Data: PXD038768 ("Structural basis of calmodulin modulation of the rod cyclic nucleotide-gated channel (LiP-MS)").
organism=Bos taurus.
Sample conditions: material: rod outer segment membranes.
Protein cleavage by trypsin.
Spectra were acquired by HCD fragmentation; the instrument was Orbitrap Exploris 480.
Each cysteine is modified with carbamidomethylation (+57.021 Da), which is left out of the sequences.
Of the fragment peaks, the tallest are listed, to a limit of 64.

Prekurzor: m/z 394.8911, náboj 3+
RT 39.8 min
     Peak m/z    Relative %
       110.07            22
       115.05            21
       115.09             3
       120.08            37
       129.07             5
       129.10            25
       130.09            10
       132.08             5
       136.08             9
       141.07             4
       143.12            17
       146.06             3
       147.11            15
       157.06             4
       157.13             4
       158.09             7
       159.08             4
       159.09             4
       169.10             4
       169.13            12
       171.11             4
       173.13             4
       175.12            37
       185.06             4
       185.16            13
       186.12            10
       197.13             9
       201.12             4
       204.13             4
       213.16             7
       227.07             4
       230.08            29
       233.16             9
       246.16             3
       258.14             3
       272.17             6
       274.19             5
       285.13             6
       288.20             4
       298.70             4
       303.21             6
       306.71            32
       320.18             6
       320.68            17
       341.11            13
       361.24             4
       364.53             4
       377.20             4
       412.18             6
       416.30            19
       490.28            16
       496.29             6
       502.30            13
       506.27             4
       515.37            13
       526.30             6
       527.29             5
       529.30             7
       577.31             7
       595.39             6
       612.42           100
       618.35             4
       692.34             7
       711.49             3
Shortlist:
1) GGQDNVPVLKR | 99%
Elemental formula: C50H87N17O16
Precursor mass error: -0.2 ppm
Bond coverage: 7 of 10
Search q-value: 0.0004
Species: Bos taurus
Observed mass: 1181.651 Da
Ion assignments: 175.12: y1; 303.21: y2; 416.30: y3; 515.37: y4; 612.42: y5; 306.71: y5++; 711.49: y6; 115.05: b2; 158.09: y1-NH3; 595.39: y5-NH3; 526.30: y9-NH3++; 341.11: b4-NH3